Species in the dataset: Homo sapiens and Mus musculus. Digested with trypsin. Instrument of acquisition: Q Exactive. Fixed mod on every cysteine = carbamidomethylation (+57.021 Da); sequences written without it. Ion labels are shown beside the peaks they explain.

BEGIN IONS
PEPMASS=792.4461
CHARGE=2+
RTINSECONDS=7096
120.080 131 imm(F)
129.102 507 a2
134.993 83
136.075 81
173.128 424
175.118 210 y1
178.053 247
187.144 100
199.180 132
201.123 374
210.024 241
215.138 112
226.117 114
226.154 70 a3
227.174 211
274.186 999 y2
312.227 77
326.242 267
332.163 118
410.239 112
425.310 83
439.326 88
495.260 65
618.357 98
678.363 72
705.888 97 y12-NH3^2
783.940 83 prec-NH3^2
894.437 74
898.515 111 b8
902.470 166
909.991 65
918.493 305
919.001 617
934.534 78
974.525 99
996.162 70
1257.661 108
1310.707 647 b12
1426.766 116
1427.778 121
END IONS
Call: GVPRDFILPISDVR
ID confidence: fairly confident, 90%
Close rivals: none found
Calculated monoisotopic mass: 1582.8831 Da
Precursor error: -3.5 ppm
Cleavages seen: 3 of 13
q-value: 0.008